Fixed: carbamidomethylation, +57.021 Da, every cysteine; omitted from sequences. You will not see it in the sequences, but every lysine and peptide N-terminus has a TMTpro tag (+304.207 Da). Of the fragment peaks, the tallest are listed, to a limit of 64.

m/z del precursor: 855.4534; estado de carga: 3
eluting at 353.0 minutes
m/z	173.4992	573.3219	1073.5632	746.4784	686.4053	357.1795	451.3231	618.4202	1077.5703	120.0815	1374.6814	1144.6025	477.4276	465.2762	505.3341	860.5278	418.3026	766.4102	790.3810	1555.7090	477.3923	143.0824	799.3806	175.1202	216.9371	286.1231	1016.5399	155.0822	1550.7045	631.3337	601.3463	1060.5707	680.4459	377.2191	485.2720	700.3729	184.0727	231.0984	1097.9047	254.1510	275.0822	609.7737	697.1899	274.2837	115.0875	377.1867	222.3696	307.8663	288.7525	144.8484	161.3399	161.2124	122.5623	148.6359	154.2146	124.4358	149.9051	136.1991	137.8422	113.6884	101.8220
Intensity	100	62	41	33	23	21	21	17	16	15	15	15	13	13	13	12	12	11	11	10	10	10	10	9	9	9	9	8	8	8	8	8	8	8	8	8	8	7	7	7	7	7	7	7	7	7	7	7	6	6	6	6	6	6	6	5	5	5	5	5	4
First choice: LSLQNCGLTEAGCGILPGMLR (confidence 99%)
Modified residues: only the fixed ones | Formula: C102[13C]7H187N29[15N]2O33S3
Ion assignments:
175.1202 → y1+
275.0822 → int. GCG
286.1231 → int. PGM
418.3026 → b1+
505.3341 → b2+
573.3219 → y5+
618.4202 → b3+
686.4053 → y6+
746.4784 → b4+
860.5278 → b5+
1016.5399 → y9+
1073.5632 → y10+
1077.5703 → b7+
1144.6025 → y11+
1374.6814 → y13+

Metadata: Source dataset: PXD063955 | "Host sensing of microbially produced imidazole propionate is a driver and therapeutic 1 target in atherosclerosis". Organism of origin: Mus musculus. The peptides come from proteins digested with trypsin. Instrument and fragmentation method: Orbitrap Fusion, HCD.